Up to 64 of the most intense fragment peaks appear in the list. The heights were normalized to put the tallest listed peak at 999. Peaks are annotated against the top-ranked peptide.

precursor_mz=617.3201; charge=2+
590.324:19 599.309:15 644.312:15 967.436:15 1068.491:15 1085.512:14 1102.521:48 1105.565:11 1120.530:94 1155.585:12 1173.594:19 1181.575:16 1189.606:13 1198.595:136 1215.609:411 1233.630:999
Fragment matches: 590.324 -> y5, 1105.565 -> y9, 644.312 -> b5, 1102.521 -> b9, 1085.512 -> b9-NH3, 1233.630 -> parent
Best candidate: QPFRDRSNTL (confidence 90%)
Share of listed intensity explained: 60%; Bond coverage: 3 of 9; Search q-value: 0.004; Protein: Synergin gamma (SYNRG, Q9UMZ2); Location: 1092-1101; Organism: Homo sapiens; Precursor neutral mass: 1232.626 Da; Residues the ladder does not order: P2-D5, R6-T9

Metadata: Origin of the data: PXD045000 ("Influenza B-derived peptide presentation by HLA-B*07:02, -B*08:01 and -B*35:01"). The sample was prepared from Homo sapiens. Sample details: strain: C1R.B*07:02; material: B-lymphoblastoid cells; genotype: transfected with HLA-B*07:02; treatment: uninfected; extract: HLA class I peptides immunopurified with W6/32 antibody; fraction: pool 1. Data were acquired on peptides that had not been treated with a protease. Data acquired on Q Exactive.